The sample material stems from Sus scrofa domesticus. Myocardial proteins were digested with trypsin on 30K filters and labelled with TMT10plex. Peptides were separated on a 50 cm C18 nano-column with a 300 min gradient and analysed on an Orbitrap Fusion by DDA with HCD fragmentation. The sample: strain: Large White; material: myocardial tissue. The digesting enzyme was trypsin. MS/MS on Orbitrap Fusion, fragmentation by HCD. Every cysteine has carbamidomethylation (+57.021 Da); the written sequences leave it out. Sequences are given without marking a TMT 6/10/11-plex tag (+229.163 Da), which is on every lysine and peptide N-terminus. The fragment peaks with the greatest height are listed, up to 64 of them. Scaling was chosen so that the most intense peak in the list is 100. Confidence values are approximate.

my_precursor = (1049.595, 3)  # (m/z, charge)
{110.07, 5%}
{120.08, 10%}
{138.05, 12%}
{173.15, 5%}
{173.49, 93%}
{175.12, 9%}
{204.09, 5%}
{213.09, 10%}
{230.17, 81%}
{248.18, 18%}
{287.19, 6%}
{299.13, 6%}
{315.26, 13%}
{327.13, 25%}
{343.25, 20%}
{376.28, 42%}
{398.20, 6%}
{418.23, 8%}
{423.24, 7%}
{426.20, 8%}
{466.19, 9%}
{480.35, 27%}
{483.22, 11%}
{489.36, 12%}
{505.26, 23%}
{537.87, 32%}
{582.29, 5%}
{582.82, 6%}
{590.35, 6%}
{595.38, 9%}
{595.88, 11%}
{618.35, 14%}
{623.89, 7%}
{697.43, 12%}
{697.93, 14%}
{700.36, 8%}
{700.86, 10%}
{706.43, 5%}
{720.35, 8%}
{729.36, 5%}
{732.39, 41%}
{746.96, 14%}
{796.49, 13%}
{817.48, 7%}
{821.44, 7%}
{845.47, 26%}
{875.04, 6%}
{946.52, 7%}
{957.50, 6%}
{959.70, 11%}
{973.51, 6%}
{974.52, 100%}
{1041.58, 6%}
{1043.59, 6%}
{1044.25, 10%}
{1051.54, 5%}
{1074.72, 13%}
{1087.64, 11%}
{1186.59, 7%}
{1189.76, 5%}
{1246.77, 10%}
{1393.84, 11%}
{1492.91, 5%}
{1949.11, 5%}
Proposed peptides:
1. GMSLNLEPDNVGVVVFGN[Deamidated]DKLIK [99%]
Share of listed intensity explained: 68%
Bond coverage: 17 of 22
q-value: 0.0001
Stretches of unproven order: P8-D9, N10-V13, K20-L21
Peak labels: 120.08 (imm(F)) | 213.09 (internal-PD) | 230.17 (tag ion) | 287.19 (b1+) | 327.13 (internal-PDN) | 376.28 (y1+) | 418.23 (b2+) | 426.20 (internal-PDNV) | 480.35 (y4++) | 483.22 (internal-PDNVG) | 489.36 (y2+) | 505.26 (b3+) | 537.87 (y5++) | 582.29 (internal-PDNVGV) | 590.35 (a4+) | 595.38 (y6++) | 595.88 (y6++ isotope) | 618.35 (b4+) | 623.89 (y7++) | 697.43 (y8++) | 697.93 (y8++ isotope) | 732.39 (b5+) | 746.96 (y9++) | 796.49 (y10++) | 817.48 (a6+) | 845.47 (b6+) | 946.52 (a7+) | 957.50 (b7-NH3+) | 959.70 (y4+) | 974.52 (b7+) | 1043.59 (parent-H2O+++) | 1074.72 (y5+) | 1186.59 (b9+) | 1189.76 (y6+) | 1246.77 (y7+) | 1393.84 (y8+) | 1492.91 (y9+)